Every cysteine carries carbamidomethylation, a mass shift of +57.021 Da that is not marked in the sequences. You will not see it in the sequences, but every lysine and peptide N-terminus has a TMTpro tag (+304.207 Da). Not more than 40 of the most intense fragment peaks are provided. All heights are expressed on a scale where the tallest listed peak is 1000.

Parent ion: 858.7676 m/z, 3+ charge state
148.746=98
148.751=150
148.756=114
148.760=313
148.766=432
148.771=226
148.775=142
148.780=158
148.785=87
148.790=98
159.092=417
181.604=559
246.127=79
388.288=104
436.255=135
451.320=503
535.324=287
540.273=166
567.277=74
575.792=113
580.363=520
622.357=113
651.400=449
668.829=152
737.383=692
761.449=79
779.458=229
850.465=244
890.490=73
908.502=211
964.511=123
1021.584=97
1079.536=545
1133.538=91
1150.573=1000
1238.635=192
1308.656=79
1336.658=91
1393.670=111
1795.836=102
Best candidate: MVSDINN(deam)AWGCLEQAEK (98%)
PTMs: deamidation on N7
Elemental formula: C98[13C]14H178N24[15N]4O36S2
Calculated monoisotopic mass: 2573.2751 Da
Matched intensity: 68%
Backbone bonds with an ion: 16 of 16
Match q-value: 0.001
Protein's organism: Mus musculus
Precursor neutral mass: 2573.281 Da
What each peak is: b8+ = 1150.573; b4+ = 737.383; b7+ = 1079.536; y2+ = 580.363; y1+ = 451.320; y3+ = 651.400; immonium W = 159.092; b2+ = 535.324; b5+ = 850.465; y4+ = 779.458; y5+ = 908.502; y8+ = 1238.635; b1+ = 436.255; b6+ = 964.511; b3+ = 622.357; b10+ = 1393.670; b13+ = 1795.836; y6+ = 1021.584; b8-NH3+ = 1133.538; b9+ = 1336.658; y4-H2O+ = 761.449; a9+ = 1308.656; y5-H2O+ = 890.490

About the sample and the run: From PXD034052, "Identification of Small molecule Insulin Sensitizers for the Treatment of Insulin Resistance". The origin of the sample is Mus musculus. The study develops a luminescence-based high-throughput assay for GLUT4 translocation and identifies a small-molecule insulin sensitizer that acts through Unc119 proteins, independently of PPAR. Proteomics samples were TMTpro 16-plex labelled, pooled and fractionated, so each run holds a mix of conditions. The sample: multiplex: pooled TMTpro-16plex channels of mixed experimental conditions. Proteins were subjected to digestion with trypsin. Precursors were fragmented using HCD; instrument: Orbitrap Eclipse.